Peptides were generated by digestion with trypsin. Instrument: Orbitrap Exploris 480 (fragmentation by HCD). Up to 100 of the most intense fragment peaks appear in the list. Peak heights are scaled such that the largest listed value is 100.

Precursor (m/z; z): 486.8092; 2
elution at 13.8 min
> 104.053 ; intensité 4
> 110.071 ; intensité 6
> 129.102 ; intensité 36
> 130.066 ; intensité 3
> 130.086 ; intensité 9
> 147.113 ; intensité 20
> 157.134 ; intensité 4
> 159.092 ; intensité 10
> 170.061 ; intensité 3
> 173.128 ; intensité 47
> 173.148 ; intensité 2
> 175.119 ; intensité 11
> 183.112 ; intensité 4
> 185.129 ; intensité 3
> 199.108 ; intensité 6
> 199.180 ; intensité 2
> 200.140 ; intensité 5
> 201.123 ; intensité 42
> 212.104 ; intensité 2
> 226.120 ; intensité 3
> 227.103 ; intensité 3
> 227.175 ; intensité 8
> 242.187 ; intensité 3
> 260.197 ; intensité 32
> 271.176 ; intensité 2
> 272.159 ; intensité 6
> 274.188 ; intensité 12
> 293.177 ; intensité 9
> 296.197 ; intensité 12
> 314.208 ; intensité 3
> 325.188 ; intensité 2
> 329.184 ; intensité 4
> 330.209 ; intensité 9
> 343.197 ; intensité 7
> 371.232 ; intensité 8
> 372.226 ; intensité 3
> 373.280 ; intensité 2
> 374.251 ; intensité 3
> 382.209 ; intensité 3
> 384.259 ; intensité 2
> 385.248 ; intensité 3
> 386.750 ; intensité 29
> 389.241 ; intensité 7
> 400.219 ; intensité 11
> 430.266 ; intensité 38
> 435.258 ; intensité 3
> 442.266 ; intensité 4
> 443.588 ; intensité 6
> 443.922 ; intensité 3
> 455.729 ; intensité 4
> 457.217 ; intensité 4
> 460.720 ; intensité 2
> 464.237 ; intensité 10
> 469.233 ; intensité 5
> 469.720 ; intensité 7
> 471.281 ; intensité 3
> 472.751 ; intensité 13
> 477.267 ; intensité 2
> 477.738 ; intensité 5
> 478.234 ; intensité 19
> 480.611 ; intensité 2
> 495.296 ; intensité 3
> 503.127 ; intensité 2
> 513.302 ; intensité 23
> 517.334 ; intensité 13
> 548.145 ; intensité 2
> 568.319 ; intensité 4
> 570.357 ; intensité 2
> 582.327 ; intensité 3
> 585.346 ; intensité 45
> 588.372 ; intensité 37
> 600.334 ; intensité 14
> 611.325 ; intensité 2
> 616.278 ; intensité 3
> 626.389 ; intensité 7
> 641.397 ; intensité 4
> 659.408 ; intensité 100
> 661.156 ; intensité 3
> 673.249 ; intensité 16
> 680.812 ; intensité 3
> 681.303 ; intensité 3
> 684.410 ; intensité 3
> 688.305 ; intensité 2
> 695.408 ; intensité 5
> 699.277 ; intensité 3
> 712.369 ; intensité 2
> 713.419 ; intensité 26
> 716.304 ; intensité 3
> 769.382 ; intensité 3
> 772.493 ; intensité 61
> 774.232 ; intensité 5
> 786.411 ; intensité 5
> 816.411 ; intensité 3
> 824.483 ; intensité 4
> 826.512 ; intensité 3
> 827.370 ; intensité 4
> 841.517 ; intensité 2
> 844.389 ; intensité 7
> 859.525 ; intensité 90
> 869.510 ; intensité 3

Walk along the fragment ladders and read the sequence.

Precursor m/z 486.8092 at 2+ works out to 971.604 Da neutral mass.

y series, read from the C-terminus, beginning at water plus a proton (19.018):
y1 147.113: +128.095 = K
y2 260.197: +113.084 = L/I
y3 389.241: +129.044 = E
y4 517.334: +128.093 = K
y5 588.372: +71.038 = A
y6 659.408: +71.036 = A
y7 772.493: +113.085 = L/I
y8 859.525: +87.032 = S
The whole peptide (MH+) lies 113.09 above the last y ion, matching L/I

Starting from a proton (1.007), the b series reads from the N-terminus:
b2 201.123: +200.116 = a mass that would fit L/I + S, or T + V
b3 314.208: +113.085 = L/I
b4 385.248: +71.040 = A
b 713.419: +328.171 = an unread stretch
b 826.512: +113.093 = L/I
Going from the last b ion to the whole peptide (MH+ minus water): 128.09 = K

The spectrum matches ISIAAKEIK, whose calculated mass is 971.602 Da. The mass differences alone cannot distinguish L from I.

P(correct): 99%
Marked peaks:
  147.113 y1+
  260.197 y2+
  389.241 y3+
  517.334 y4+
  588.372 y5+
  659.408 y6+
  330.209 y6++
  772.493 y7+
  386.750 y7++
  859.525 y8+
  430.266 y8++
  201.123 b2+
  314.208 b3+
  385.248 b4+
  713.419 b7+
  826.512 b8+
  129.102 y1-H2O+
  130.086 y1-NH3+
  242.187 y2-H2O+
  371.232 y3-H2O+
  570.357 y5-H2O+
  641.397 y6-H2O+
  841.517 y8-H2O+
  183.112 b2-H2O+
  296.197 b3-H2O+
  695.408 b7-H2O+
  173.128 a2+
  157.134 int. IA-CO
  185.129 int. IA
  200.140 int. AK
  271.176 int. AAK
  272.159 int. SIA
  329.184 int. AKE
  343.197 int. SIAA
  384.259 int. IAAK
  400.219 int. AAKE
  442.266 int. AKEI